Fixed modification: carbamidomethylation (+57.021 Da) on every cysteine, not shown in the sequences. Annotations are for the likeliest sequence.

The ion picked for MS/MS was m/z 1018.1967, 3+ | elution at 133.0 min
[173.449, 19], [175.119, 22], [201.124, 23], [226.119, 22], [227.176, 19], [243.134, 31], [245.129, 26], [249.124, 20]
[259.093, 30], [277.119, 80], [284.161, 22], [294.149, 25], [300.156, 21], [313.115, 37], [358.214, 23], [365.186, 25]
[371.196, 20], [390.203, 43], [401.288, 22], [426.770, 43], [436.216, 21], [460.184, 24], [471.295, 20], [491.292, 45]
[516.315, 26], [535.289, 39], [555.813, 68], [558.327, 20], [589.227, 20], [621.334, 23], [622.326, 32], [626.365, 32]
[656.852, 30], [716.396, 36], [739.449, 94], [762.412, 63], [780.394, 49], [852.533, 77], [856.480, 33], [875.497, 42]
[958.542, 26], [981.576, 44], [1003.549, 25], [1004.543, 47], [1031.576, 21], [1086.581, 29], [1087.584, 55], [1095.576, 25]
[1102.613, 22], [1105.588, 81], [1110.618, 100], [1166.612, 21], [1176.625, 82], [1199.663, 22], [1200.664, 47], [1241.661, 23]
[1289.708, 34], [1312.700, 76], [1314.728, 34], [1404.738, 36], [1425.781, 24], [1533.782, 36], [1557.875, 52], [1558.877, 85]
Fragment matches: 201.124 = IS internal; 227.176 = LI internal; 243.134 = IE internal; 259.093 = EE internal; 277.119 = y(2)-NH3; 294.149 = y(2); 300.156 = DIA internal; 365.186 = y(3); 371.196 = DIAA internal; 426.770 = b(8) 2+; 471.295 = y(5)-CH4SO; 491.292 = b(9) 2+; 535.289 = y(5); 555.813 = b(10) 2+; 558.327 = y(6)-CH4SO; 621.334 = b(11) 2+; 622.326 = y(6); 626.365 = b(6); 656.852 = b(12) 2+; 716.396 = y(8)-CH4SO; 739.449 = b(7); 780.394 = y(8); 852.533 = b(8); 981.576 = b(9); 1031.576 = y(11)-CH4SO; 1095.576 = y(11); 1102.613 = y(12)-CH4SO; 1110.618 = b(10); 1166.612 = y(12); 1241.661 = b(11); 1312.700 = b(12); 1425.781 = b(13)
Match: RVDIAALIEEMAIADAGFATTISASGLAM(ox)K
P(correct): 0.90
Modified residues: oxidation on M29
Chemical formula: C132H222N34O44S2

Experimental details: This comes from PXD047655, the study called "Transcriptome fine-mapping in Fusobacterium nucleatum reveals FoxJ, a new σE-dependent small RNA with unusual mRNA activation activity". Taxonomy: Fusobacterium nucleatum subsp. nucleatum ATCC 23726. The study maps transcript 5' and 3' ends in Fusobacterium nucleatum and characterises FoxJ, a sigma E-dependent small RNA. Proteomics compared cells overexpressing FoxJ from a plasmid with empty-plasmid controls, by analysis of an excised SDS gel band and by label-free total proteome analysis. Recorded for this sample: strain: ATCC 23726; material: cells; genome: NZ_CP028109.1. Proteins were digested with trypsin. Fragmentation: HCD; instrument: Orbitrap Fusion.